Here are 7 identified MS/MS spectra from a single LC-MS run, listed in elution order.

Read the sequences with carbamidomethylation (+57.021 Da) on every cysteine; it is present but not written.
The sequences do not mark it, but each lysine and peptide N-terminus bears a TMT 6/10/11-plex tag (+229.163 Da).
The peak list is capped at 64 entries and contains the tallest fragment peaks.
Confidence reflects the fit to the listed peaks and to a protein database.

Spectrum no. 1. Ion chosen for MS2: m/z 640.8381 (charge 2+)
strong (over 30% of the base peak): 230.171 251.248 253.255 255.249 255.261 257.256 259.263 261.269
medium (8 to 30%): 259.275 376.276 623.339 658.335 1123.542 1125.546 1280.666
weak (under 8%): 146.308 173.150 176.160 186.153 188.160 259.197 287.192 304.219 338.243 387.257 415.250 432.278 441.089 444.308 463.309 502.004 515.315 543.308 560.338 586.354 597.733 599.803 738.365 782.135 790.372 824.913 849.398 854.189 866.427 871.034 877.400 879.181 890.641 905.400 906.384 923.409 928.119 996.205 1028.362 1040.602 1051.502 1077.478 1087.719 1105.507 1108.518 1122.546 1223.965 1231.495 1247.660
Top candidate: GQQDCSK (90%)
Precursor error: +1.6 ppm
Residues whose order the peaks leave open: none
What each peak is: {"230.171": "intact tag", "658.335": "b4", "623.339": "y3", "1280.666": "parent", "376.276": "y1", "415.250": "b2", "287.192": "b1", "738.365": "y4", "387.257": "a2", "463.309": "y2", "259.197": "a1", "543.308": "b3", "877.400": "a6", "866.427": "y5", "515.315": "a3", "849.398": "y5-17", "905.400": "b6"}

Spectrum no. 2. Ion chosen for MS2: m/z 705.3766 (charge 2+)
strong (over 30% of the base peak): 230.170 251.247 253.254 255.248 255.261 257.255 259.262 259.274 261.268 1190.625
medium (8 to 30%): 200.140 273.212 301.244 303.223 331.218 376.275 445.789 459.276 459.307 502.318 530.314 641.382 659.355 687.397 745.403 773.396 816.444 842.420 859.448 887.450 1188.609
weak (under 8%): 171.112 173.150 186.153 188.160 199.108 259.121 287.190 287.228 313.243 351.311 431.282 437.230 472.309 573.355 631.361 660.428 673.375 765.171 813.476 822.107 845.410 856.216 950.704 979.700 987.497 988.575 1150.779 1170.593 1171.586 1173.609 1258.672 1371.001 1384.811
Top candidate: TQAENNM[Oxidation]K (90%)
Precursor error: +0.0 ppm
Residues whose order the peaks leave open: none
What each peak is: {"230.170": "intact tag", "459.276": "b2", "376.275": "y1", "859.448": "a6", "773.396": "b5", "331.218": "b1", "816.444": "y5-64", "887.450": "b6", "687.397": "y4-64", "659.355": "b4", "745.403": "a5", "502.318": "a3", "530.314": "b3", "303.223": "a1", "673.375": "parent-64^2+", "431.282": "a2", "631.361": "a4", "573.355": "y3-64"}

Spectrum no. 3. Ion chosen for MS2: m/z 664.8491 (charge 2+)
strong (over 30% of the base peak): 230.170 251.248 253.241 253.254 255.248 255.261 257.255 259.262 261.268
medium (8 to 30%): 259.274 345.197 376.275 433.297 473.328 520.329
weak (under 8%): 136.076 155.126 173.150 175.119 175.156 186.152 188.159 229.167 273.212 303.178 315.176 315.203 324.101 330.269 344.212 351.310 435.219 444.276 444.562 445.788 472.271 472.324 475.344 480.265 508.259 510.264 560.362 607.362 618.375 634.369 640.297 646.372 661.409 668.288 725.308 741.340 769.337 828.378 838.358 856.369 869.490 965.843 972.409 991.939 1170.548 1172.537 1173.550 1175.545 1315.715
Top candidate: DYCTSPK (90%)
Precursor error: -0.9 ppm
Residues whose order the peaks leave open: none
What each peak is: {"230.170": "intact tag", "473.328": "y2", "376.275": "y1", "345.197": "b1", "508.259": "b2", "668.288": "b3", "560.362": "y3", "640.297": "a3", "828.378": "a5", "480.265": "a2", "856.369": "b5", "136.076": "Imm-Y", "741.340": "a4", "769.337": "b4", "838.358": "b5-18", "661.409": "y4"}

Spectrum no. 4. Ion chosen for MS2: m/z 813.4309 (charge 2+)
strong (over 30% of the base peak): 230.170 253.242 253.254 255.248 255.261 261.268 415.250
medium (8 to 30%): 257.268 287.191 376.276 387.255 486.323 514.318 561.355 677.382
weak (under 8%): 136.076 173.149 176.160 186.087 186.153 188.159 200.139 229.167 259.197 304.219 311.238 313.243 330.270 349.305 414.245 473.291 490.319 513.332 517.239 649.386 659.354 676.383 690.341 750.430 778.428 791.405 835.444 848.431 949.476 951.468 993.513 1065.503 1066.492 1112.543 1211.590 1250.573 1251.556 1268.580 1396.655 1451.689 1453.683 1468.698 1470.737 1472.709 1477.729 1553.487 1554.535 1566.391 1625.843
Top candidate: GQVYTGDDANK (99%)
Precursor error: +0.6 ppm
Residues whose order the peaks leave open: none
What each peak is: {"230.170": "intact tag", "415.250": "b2", "387.255": "a2", "514.318": "b3", "486.323": "a3", "287.191": "b1", "561.355": "y3", "677.382": "b4", "376.276": "y1", "949.476": "y7", "1065.503": "b8", "1112.543": "y8", "490.319": "y2", "778.428": "b5", "676.383": "y4", "649.386": "a4", "1625.843": "parent", "136.076": "Imm-Y", "848.431": "y6", "259.197": "a1", "1250.573": "b10", "473.291": "y2-17", "750.430": "a5", "659.354": "y4-17", "791.405": "y5", "835.444": "b6"}

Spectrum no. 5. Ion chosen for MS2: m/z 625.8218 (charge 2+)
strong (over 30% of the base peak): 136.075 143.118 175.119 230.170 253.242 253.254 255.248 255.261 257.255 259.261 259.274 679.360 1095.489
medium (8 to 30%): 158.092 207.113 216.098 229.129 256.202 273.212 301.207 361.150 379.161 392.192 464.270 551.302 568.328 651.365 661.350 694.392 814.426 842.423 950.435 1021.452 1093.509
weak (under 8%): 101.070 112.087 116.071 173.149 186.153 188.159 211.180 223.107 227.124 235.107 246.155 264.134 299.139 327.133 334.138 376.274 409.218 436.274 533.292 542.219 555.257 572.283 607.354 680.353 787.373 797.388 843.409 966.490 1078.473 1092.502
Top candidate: AYSQYYAR (99%)
Precursor error: -0.3 ppm
Residues whose order the peaks leave open: none
What each peak is: {"136.075": "Imm-Y", "230.170": "intact tag", "175.119": "y1", "679.360": "b4", "551.302": "b3", "464.270": "b2", "301.207": "b1", "651.365": "a4", "379.161": "int YSQ", "273.212": "a1", "158.092": "y1-17", "842.423": "b5", "229.129": "y2-17", "661.350": "b4-18", "392.192": "y3-17", "814.426": "a5", "361.150": "int YSQ-18", "950.435": "y7", "246.155": "y2", "101.070": "Imm-Q", "572.283": "y4", "787.373": "y6", "533.292": "b3-18", "555.257": "y4-17", "409.218": "y3", "112.087": "Imm-R-17", "436.274": "a2"}

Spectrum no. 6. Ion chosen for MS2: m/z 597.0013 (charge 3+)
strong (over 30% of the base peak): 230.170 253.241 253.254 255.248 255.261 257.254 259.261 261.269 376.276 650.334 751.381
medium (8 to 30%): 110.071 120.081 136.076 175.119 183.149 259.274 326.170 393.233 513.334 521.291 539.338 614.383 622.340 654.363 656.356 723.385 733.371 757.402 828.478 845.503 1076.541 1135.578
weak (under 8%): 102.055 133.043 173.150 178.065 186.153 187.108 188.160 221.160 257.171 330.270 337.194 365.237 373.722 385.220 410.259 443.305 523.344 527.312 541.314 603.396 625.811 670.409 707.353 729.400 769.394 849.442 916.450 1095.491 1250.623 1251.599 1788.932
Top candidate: YQETPIDVTHK (99%)
Precursor error: -0.2 ppm
Residues whose order the peaks leave open: P5-I6
What each peak is: {"230.170": "intact tag", "376.276": "y1", "650.334": "b3", "751.381": "b4", "513.334": "y2", "521.291": "b2", "614.383": "y3", "110.071": "Imm-H", "1076.541": "b7", "393.233": "b1", "326.170": "int PID", "622.340": "a3", "733.371": "b4-18", "136.076": "Imm-Y", "828.478": "y5", "723.385": "a4", "257.171": "y2^2+", "365.237": "a1", "102.055": "Imm-E"}

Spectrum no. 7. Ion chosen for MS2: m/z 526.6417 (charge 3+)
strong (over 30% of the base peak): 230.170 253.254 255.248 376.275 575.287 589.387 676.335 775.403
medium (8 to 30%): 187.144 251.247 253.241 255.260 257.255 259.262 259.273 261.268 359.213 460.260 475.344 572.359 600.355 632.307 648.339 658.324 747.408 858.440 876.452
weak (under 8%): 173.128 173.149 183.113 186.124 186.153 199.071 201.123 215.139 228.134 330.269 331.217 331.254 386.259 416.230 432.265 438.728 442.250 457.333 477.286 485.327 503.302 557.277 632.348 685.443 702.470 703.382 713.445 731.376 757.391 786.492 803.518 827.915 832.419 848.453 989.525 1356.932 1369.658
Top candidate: ETDTVTLNVK (99%)
Precursor error: -2.9 ppm
Residues whose order the peaks leave open: none
What each peak is: {"575.287": "b3", "676.335": "b4", "376.275": "y1", "589.387": "y3", "230.170": "intact tag", "775.403": "b5", "475.344": "y2", "858.440": "b6-18", "658.324": "b4-18", "648.339": "a4", "876.452": "b6", "572.359": "y3-17", "747.408": "a5", "359.213": "b1", "187.144": "int TL-28", "460.260": "b2", "702.470": "y4", "803.518": "y5", "848.453": "a6", "685.443": "y4-17", "757.391": "b5-18", "331.217": "a1", "432.265": "a2", "215.139": "int TL", "183.113": "int TV-18", "228.134": "int LN", "442.250": "b2-18", "201.123": "int TV", "457.333": "y2-18", "786.492": "y5-17", "557.277": "b3-18", "173.128": "int TV-28"}

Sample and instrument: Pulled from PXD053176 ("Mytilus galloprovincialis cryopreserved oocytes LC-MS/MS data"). The material is from Mytilus galloprovincialis. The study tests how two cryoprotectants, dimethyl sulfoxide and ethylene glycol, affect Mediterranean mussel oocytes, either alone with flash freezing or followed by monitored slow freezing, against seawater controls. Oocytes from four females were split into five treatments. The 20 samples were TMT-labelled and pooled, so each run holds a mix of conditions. Sample details: material: oocytes; multiplexed conditions: seawater control, DMSO 1.5 M, ethylene glycol 1.5 M, each cryoprotectant with flash freezing or monitored slow freezing; fraction: 3. Enzyme used for proteolysis: trypsin. The experiment used LTQ Orbitrap Elite as its mass spectrometer.